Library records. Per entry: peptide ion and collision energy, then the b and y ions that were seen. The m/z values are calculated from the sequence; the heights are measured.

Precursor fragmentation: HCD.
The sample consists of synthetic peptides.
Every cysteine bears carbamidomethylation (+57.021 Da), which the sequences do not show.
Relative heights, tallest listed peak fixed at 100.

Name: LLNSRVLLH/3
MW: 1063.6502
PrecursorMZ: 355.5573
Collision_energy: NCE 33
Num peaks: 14
156.077 100 y1+
227.175 2 b2+
269.161 8 y2+
362.727 1 y6++
382.245 2 y3+
419.748 7 y7++
476.290 7 y8++
481.313 1 y4+
584.352 1 b5+
637.414 1 y5+
683.420 31 b6+
724.446 4 y6+
796.504 15 b7+
838.489 6 y7+

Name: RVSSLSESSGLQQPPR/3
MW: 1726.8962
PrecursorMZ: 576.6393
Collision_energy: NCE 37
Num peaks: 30
175.119 29 y1+
185.116 9 y3++
256.177 2 b2+
272.172 20 y2+
313.174 1 y5++
315.682 4 b6++
343.209 4 b3+
369.224 100 y3+
380.203 3 b7++
423.719 2 b8++
430.241 21 b4+
495.746 1 b10++
497.283 44 y4+
543.325 44 b5+
552.288 1 b11++
616.318 1 b12++
625.342 72 y5+
630.357 30 b6+
738.426 17 y6+
759.400 44 b7+
795.447 40 y7+
846.432 10 b8+
882.479 23 y8+
933.464 9 b9+
969.511 16 y9+
990.485 46 b10+
1098.554 2 y10+
1103.569 9 b11+
1185.586 1 y11+
1231.628 4 b12+

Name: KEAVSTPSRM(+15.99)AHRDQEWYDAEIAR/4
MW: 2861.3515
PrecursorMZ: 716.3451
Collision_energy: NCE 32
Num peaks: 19
175.119 49 y1+
246.156 6 y2+
258.145 12 b2+
329.182 5 b3+
359.240 14 y3+
428.250 6 b4+
559.320 40 y5+
674.347 11 y6+
734.378 6 b13++
783.366 6 y19+++
792.366 11 b20+++
812.377 40 y20+++
837.410 15 y7+
844.892 7 y13++
845.400 31 y21+++
869.079 89 y22+++
880.411 12 y14++
912.093 100 y23+++
1023.489 7 y8+

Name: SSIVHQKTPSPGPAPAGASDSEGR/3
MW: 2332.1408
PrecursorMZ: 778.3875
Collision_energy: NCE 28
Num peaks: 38
232.140 7 y2+
288.155 11 b3+
387.224 6 b4+
448.215 9 y4+
473.715 56 y10++
509.233 3 y11++
524.283 17 b5+
533.288 7 b10++
557.760 18 y12++
563.242 2 y5+
581.814 4 b11++
586.271 3 y13++
610.325 9 b12++
634.797 75 y14++
652.341 11 b6+
658.852 6 b13++
694.370 63 b14++
721.311 4 y7+
726.839 14 y16++
742.896 3 b15++
777.363 6 y17++
780.436 7 b7+
841.411 14 y18++
849.370 11 y9+
881.484 10 b8+
905.440 17 y19++
943.474 6 b20++
946.422 100 y10+
973.969 31 y20++
1017.460 7 y11+
1023.504 6 y21++
1051.511 3 b22++
1065.569 19 b10+
1114.512 10 y12+
1171.534 9 y13+
1219.643 8 b12+
1268.587 6 y14+
1387.733 11 b14+

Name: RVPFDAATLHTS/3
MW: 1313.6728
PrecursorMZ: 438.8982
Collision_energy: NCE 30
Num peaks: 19
106.050 15 y1+
177.118 2 b3++
207.098 2 y2+
256.177 66 b2+
279.648 4 y5++
308.166 5 b5++
315.166 3 y6++
343.685 2 b6++
344.156 28 y3+
353.230 5 b3+
429.727 5 b8++
457.241 8 y4+
500.298 27 b4+
558.288 24 y5+
615.325 100 b5+
629.325 17 y6+
686.362 33 b6+
700.362 8 y7+
757.399 6 b7+

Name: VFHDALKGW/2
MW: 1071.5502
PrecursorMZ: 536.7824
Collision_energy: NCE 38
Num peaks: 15
205.097 86 y1+
247.144 6 b2+
262.119 68 y2+
384.203 34 b3+
390.214 63 y3+
413.714 100 y7++
487.248 23 y8++
499.230 28 b4+
503.298 16 y4+
570.267 44 b5+
574.335 16 y5+
683.351 17 b6+
689.362 39 y6+
826.421 29 y7+
868.468 6 b8+

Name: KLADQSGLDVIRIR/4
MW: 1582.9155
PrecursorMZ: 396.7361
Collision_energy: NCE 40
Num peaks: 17
175.119 81 y1+
222.656 3 y3++
242.186 12 b2+
279.198 9 y4++
288.203 19 y2+
313.223 16 b3+
328.732 100 y5++
386.245 76 y6++
428.250 28 b4+
442.787 27 y7++
444.304 5 y3+
471.298 72 y8++
514.814 33 y9++
556.309 3 b5+
557.388 6 y4+
656.457 4 y5+
771.484 5 y6+

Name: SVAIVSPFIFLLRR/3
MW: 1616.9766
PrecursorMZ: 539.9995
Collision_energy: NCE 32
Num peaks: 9
175.119 7 y1+
187.108 20 b2+
258.145 10 b3+
371.229 3 b4+
531.335 11 y8++
574.851 17 y9++
624.385 44 y10++
680.927 25 y11++
716.445 100 y12++

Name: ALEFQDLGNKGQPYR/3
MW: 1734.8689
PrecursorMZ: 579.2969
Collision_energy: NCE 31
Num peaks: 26
175.119 7 y1+
185.128 44 b2+
218.121 1 y3++
314.171 9 b3+
338.182 1 y2+
374.709 2 y6++
431.730 2 y7++
435.235 25 y3+
460.241 12 y8++
461.239 1 b4+
516.783 21 y9++
563.294 3 y4+
574.296 22 y10++
620.315 29 y5+
638.326 26 y11++
704.325 1 b6+
711.860 71 y12++
748.410 8 y6+
776.381 100 y13++
832.923 5 y14++
862.453 5 y7+
919.474 25 y8+
988.473 3 b9+
1032.558 10 y9+
1147.585 14 y10+
1275.644 2 y11+

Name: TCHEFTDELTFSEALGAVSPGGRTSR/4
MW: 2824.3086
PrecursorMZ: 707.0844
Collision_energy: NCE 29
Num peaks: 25
175.119 1 y1+
365.701 3 y7++
386.551 1 y12+++
409.217 5 y8++
410.230 1 y13+++
458.752 10 y9++
482.255 1 y15+++
494.270 13 y10++
510.690 1 b8++
522.781 100 y11++
531.278 1 y16+++
579.323 43 y12++
614.841 36 y13++
617.756 7 b10++
679.363 22 y14++
691.290 4 b11++
722.879 47 y15++
730.395 1 y7+
734.806 3 b12++
776.303 3 b6+
796.413 29 y16++
834.846 3 b14++
968.000 1 y19++
1234.505 9 b10+
1381.573 3 b11+

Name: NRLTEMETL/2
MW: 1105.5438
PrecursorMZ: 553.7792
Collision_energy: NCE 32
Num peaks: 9
132.102 47 y1+
233.150 44 y2+
271.151 7 b2+
485.283 9 b4+
496.758 7 y8++
614.326 67 b5+
745.366 57 b6+
874.409 100 b7+
975.456 19 b8+

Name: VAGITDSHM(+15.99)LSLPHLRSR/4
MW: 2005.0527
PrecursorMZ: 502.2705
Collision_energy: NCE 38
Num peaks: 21
171.113 100 b2+
175.119 53 y1+
228.134 42 b3+
262.151 15 y2+
383.228 53 y6++
439.770 15 y7++
454.919 19 y11+++
483.286 32 y8++
483.930 13 y12+++
522.272 6 y13+++
539.828 72 y9++
555.955 30 y14+++
612.656 9 y16+++
613.345 48 y10++
644.325 14 b7+
681.875 10 y11++
725.391 39 y12++
765.448 21 y6+
782.904 28 y13++
833.428 50 y14++
965.564 8 y8+